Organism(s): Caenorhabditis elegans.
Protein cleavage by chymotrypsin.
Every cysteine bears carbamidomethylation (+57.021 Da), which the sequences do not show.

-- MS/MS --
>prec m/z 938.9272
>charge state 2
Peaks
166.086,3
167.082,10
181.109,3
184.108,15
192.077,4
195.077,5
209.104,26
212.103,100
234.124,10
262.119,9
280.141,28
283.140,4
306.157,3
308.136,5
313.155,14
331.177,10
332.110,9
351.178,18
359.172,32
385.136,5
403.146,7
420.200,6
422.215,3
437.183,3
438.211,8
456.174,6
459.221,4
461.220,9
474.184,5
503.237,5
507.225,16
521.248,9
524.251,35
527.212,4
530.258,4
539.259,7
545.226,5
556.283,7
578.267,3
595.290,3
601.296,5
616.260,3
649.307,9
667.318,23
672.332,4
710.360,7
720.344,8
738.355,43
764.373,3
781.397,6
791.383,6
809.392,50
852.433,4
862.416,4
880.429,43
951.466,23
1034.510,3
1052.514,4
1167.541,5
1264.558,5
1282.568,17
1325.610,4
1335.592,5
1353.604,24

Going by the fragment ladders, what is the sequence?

Precursor: m/z 938.9272; charge: 2+; neutral mass: 1875.840 Da.

y series, reading in from the C-terminus, initial value water plus a proton (19.018):
y1 166.086: +147.068 = F
y2 313.155: +147.069 = F
y4 524.251: +211.096 = a mass that would fit N + P
y5 595.290: +71.039 = A
Remainder from the last y ion to MH+: 1281.56 = an open gap

The b series is read from the N-terminus and starts from a proton (1.007):
b2 209.104: +208.097 = a mass that would fit A + H
b3 280.141: +71.037 = A
b4 351.178: +71.037 = A
b5 438.211: +87.033 = S
b6 539.259: +101.048 = T
b7 667.318: +128.059 = Q
b8 738.355: +71.037 = A
b9 809.392: +71.037 = A
b10 880.429: +71.037 = A
b11 951.466: +71.037 = A
b12 1052.514: +101.048 = T
b13 1167.541: +115.027 = D
b14 1282.568: +115.027 = D
b15 1353.604: +71.036 = A

Sequence with mass gaps: <208.097>AASTQAAAATDDA<211.096>FF.

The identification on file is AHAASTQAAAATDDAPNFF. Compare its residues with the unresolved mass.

The gap of 208.097 is AH, calculated 208.096.
The gap of 211.096 is PN, calculated 211.096.
Its calculated mass is 1875.839 Da, and the precursor gives 1875.840.

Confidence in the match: near certain
Assigned peaks:
y1: 166.086
y2: 313.155
y4: 524.251
y5: 595.290
b2: 209.104
b3: 280.141
b4: 351.178
b5: 438.211
b6: 539.259
b7: 667.318
b8: 738.355
b9: 809.392
b10: 880.429
b11: 951.466
b12: 1052.514
b13: 1167.541
b14: 1282.568
b15: 1353.604
y4-NH3: 507.225
y5-NH3: 578.267
b5-H2O: 420.200
b6-H2O: 521.248
b7-H2O: 649.307
b8-H2O: 720.344
b9-H2O: 791.383
b10-H2O: 862.416
b12-H2O: 1034.510
b14-H2O: 1264.558
b15-H2O: 1335.592
a2: 181.109
a8: 710.360
a9: 781.397
a10: 852.433
a15: 1325.610
int PN-CO: 184.108
int PN: 212.103
int NF-CO: 234.124
int NF: 262.119
int APN: 283.140
int TDD: 332.110
int PNF: 359.172
int ATDD: 403.146